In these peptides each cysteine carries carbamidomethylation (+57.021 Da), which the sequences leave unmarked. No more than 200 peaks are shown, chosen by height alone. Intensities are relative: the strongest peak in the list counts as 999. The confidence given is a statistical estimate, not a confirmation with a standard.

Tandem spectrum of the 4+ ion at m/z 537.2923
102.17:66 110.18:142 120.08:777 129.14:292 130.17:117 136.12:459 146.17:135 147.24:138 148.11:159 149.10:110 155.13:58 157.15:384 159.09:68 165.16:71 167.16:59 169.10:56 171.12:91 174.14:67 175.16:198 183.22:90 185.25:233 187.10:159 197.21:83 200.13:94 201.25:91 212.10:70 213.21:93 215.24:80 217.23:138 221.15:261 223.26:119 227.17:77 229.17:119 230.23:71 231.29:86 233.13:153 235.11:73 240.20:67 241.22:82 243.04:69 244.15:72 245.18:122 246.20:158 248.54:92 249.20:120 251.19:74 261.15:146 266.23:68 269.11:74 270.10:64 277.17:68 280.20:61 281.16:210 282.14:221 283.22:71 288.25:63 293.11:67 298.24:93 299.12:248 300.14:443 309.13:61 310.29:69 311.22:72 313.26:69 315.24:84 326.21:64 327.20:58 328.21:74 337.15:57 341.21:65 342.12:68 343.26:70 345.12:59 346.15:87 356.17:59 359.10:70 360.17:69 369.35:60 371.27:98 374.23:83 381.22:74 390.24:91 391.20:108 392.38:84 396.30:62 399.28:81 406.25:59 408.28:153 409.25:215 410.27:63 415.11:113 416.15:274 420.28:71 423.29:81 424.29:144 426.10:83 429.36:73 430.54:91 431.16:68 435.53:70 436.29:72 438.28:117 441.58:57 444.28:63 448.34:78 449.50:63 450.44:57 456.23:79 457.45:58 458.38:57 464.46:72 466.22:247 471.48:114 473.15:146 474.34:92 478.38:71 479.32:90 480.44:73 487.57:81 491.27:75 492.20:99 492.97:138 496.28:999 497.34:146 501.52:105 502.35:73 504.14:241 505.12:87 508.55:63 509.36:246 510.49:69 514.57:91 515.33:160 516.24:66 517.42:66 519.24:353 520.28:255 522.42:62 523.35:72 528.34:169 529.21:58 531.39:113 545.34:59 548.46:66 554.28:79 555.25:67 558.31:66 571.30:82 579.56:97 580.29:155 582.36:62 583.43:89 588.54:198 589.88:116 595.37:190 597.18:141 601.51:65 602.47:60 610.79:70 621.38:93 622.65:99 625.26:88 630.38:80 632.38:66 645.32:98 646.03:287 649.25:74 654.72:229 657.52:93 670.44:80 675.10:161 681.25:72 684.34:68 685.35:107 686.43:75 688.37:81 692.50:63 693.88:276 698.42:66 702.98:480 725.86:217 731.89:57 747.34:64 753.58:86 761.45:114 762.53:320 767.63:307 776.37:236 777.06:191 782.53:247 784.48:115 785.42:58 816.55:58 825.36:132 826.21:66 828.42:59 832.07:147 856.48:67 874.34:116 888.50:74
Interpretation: ALGELVLHRPSSGSFVSYAR
Probability correct: 0.99
Modifications: none
Calculated mass: 2145.1331 Da
Matched intensity: 25%
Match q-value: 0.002
Ions assigned:
y4	496.28
Imm-F	120.08
b14 2+	702.98
Imm-Y	136.12
a2 or y1-H2O	157.15
b15-H2O 2+	767.63
y14 2+	782.53
b15 2+	776.37
b2	185.25
y13 2+	725.86
y3	409.25
y1	175.16
y5	595.37
y2	246.20
y15 2+	832.07
y4 iso1	497.34
Imm-H	110.18
b4	371.27
y11 2+	579.56
y12 2+	657.52
b6	583.43
y3 iso1	410.27

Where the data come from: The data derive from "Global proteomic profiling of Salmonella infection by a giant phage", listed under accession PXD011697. The sample was sourced from Salmonella phage SPN3US. enzyme=trypsin. MS instrument: Orbitrap Fusion Lumos. Expect fragment mass errors of up to 0.5 m/z.